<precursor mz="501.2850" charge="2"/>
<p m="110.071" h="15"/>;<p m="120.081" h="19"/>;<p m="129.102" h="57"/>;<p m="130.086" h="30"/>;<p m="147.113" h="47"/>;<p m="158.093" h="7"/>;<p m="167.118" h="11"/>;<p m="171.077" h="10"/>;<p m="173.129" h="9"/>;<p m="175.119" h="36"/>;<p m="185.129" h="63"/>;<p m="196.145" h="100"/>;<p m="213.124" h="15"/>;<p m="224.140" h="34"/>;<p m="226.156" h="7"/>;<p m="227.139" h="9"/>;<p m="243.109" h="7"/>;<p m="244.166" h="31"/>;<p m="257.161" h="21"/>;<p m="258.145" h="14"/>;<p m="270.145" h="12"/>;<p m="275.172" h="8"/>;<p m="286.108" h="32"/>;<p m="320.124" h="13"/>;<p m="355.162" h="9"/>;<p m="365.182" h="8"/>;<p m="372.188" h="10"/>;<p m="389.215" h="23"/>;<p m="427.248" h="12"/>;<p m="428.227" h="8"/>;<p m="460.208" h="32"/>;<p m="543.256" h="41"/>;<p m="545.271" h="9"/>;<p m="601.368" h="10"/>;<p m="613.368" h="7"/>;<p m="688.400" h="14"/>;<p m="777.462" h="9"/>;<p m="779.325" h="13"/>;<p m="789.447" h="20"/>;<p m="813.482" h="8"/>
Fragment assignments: 147.113 is y1, 275.172 is y2, 389.215 is y3, 601.368 is y5, 688.400 is y6, 789.447 is y7, 213.124 is b2, 129.102 is y1-H2O, 130.086 is y1-NH3, 257.161 is y2-H2O, 258.145 is y2-NH3, 372.188 is y3-NH3, 185.129 is a2
Leading candidate: [+42.0106]-GLTSVINQK
P(correct): 99%
Monoisotopic mass: 1000.5553 Da
Mass error: +0.1 ppm
Explained intensity: 40%
Backbone bonds with an ion: 6 of 8
Organism: Homo sapiens

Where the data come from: Sample from Homo sapiens. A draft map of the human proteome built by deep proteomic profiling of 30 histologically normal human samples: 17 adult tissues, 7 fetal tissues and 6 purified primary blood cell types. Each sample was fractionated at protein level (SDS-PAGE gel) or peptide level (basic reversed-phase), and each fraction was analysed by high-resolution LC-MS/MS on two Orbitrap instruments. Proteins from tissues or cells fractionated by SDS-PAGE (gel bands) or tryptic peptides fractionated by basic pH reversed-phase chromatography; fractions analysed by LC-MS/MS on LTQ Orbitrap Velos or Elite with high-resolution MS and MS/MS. Experimental condition: clinical group: histologically normal; time: adult; material: spinal cord; extract: SDS-PAGE gel protein fractionation; method: gel fractionation, LTQ Orbitrap Elite; fraction: 18. Proteolysis: trypsin. Spectra were acquired by HCD fragmentation.